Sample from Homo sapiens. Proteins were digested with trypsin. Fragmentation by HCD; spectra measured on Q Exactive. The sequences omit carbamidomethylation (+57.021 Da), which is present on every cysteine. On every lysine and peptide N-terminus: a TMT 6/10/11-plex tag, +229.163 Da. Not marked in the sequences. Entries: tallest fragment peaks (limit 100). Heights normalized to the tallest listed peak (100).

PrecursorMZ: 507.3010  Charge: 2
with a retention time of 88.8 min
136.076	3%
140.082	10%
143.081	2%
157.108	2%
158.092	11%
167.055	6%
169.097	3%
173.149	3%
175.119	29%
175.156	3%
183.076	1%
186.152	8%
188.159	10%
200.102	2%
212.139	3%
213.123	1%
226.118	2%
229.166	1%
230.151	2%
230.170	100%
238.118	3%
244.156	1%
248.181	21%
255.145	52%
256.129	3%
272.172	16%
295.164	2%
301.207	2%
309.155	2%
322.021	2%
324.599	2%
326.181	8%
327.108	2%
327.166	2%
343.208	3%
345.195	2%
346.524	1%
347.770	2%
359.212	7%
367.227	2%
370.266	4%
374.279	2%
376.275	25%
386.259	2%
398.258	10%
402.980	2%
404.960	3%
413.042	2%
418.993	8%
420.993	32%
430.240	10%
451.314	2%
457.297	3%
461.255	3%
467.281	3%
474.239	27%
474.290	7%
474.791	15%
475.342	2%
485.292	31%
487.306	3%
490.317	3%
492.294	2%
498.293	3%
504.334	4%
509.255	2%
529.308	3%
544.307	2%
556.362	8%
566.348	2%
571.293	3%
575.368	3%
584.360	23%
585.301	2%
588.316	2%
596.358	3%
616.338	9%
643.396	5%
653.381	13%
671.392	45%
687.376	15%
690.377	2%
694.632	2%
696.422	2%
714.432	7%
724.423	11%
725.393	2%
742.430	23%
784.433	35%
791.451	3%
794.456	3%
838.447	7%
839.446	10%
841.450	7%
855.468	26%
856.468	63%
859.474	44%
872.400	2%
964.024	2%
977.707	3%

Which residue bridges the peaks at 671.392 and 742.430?
The distance between the peaks is 71.038, which fits the residue mass of alanine (A), 71.037.

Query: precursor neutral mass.
1012.587 Da = 2 × (m/z − 1.00728).

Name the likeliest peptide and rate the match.
1. PASVSAPR, 99%

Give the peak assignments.
175.119 [y1+]; 272.172 [y2+]; 343.208 [y3+]; 430.240 [y4+]; 529.308 [y5+]; 616.338 [y6+]; 687.376 [y7+]; 398.258 [b2+]; 485.292 [b3+]; 584.360 [b4+]; 671.392 [b5+]; 742.430 [b6+]; 157.108 [y1-H2O+]; 158.092 [y1-NH3+]; 255.145 [y2-NH3+]; 326.181 [y3-NH3+]; 467.281 [b3-H2O+]; 566.348 [b4-H2O+]; 653.381 [b5-H2O+]; 724.423 [b6-H2O+]; 370.266 [a2+]; 457.297 [a3+]; 556.362 [a4+]; 643.396 [a5+]; 714.432 [a6+]; 498.293 [precursor-H2O++]; 238.118 [SAP-H2O internal]; 256.129 [SAP internal]; 230.170 [tag ion]

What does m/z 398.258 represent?
The annotation at m/z 398.258 is b2+, which stands for the first 2 residues (PA), charge 1+.